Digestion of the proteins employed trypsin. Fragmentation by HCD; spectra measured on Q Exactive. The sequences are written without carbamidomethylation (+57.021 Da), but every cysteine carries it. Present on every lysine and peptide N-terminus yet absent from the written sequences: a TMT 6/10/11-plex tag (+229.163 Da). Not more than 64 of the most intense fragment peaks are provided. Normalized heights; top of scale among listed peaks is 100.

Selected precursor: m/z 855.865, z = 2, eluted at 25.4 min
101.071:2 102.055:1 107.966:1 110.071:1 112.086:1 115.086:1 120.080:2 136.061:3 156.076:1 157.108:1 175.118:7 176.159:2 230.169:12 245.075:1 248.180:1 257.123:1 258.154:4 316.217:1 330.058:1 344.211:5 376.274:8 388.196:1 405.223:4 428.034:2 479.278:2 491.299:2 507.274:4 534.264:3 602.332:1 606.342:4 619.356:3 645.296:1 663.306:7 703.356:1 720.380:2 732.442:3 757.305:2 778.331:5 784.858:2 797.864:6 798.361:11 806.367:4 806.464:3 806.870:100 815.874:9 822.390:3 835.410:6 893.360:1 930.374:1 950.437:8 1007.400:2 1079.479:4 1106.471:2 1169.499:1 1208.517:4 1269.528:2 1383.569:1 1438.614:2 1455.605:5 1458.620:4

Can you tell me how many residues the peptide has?
11 residues.

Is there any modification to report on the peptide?
Yes. To be listed: phosphorylation on T10.

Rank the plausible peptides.
NYVNDDEEFT(ph)R - almost certain

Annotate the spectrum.
102.055 = immonium E, 112.086 = immonium R-NH3, 120.080 = immonium F, 157.108 = y1-H2O, 175.118 = y1, 230.169 = tag ion, 245.075 = internal DE, 258.154 = y2-H3PO4, 316.217 = a1, 344.211 = b1, 405.223 = y3-H3PO4, 479.278 = a2, 507.274 = b2, 534.264 = y4-H3PO4, 606.342 = b3, 663.306 = y5-H3PO4, 703.356 = b4-NH3, 720.380 = b4, 778.331 = y6-H3PO4, 806.870 = precursor-H3PO4(2+), 835.410 = b5, 893.360 = y7-H3PO4, 950.437 = b6, 1007.400 = y8-H3PO4, 1079.479 = b7, 1106.471 = y9-H3PO4, 1208.517 = b8, 1269.528 = y10-H3PO4, 1438.614 = b10-H3PO4

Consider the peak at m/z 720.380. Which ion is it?
The peak at m/z 720.380 comes from b4, that is, the first 4 residues (NYVN), charge 1+.

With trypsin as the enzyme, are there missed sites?
Missed sites: 0.

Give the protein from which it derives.
Probable serine/threonine-protein kinase CA_C1728 (CA_C1728, Q97IC2), residues 272 to 282.

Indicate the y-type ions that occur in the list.
y1.